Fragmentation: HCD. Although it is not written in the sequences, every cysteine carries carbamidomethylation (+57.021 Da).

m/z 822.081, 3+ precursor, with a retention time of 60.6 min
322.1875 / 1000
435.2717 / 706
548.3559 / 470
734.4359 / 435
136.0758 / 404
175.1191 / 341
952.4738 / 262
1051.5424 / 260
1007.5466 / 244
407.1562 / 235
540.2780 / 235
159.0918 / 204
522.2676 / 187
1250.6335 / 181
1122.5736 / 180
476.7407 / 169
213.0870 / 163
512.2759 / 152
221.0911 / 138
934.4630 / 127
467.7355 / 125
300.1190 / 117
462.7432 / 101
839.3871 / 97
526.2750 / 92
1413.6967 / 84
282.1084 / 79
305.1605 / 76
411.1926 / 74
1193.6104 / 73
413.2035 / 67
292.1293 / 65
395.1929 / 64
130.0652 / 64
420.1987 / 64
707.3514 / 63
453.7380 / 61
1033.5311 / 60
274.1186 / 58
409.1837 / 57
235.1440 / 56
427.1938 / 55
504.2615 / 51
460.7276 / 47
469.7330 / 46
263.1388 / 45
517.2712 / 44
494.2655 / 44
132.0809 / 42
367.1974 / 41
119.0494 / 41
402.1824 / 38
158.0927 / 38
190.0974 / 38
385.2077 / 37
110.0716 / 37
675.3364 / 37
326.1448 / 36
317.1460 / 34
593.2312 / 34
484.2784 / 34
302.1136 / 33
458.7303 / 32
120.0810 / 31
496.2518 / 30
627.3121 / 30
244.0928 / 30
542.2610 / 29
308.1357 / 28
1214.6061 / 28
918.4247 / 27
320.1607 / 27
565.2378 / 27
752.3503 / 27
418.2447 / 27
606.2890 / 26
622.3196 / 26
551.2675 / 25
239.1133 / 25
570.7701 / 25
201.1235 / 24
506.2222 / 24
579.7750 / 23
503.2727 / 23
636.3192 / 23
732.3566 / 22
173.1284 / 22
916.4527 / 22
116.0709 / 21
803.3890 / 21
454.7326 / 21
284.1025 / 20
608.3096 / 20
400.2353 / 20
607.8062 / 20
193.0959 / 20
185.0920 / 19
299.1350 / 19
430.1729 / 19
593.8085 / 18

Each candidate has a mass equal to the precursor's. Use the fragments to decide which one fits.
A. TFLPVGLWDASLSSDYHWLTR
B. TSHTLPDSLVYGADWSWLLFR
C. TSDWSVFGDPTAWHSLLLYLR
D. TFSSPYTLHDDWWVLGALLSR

B, sequence TSHTLPDSLVYGADWSWLLFR.

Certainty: very high
Labelled peaks: 110.07 (Imm-H), 120.08 (Imm-F), 136.08 (Imm-Y), 158.09 (y1-NH3), 159.09 (Imm-W), 173.13 (int SL-CO), 175.12 (y1), 185.09 (int PD-CO), 193.10 (int YG-CO), 201.12 (int SL), 213.09 (int PD), 221.09 (int YG), 235.14 (int VY-CO), 239.11 (int HT), 244.09 (int GAD), 263.14 (int VY), 274.12 (int WS), 282.11 (int PDS-H2O), 292.13 (int YGA), 300.12 (int PDS), 302.11 (int DW), 305.16 (y2-NH3), 308.14 (b3-H2O), 320.16 (int VYG), 322.19 (y2), 326.14 (b3), 407.16 (int YGAD), 409.18 (b4-H2O), 411.19 (b8-H2O++), 413.20 (int LPDS), 418.24 (y3-NH3), 420.20 (b8++), 427.19 (b4), 430.17 (int GADW), 435.27 (y3), 467.74 (b9-H2O++), 476.74 (b9++), 517.27 (b10-H2O++), 522.27 (b5-H2O), 526.28 (b10++), 540.28 (b5), 548.36 (y4), 607.81 (b11++), 608.31 (b11++ isotope), 627.31 (b12-H2O++), 636.32 (b12++), 675.34 (int PDSLVY), 707.35 (y11++), 734.44 (y5), 752.35 (b7), 839.39 (b8), 934.46 (b9-H2O), 952.47 (b9), 1007.55 (y7), 1033.53 (b10-H2O), 1051.54 (b10), 1122.57 (y8), 1193.61 (y9), 1214.61 (b11), 1250.63 (y10), 1413.70 (y11)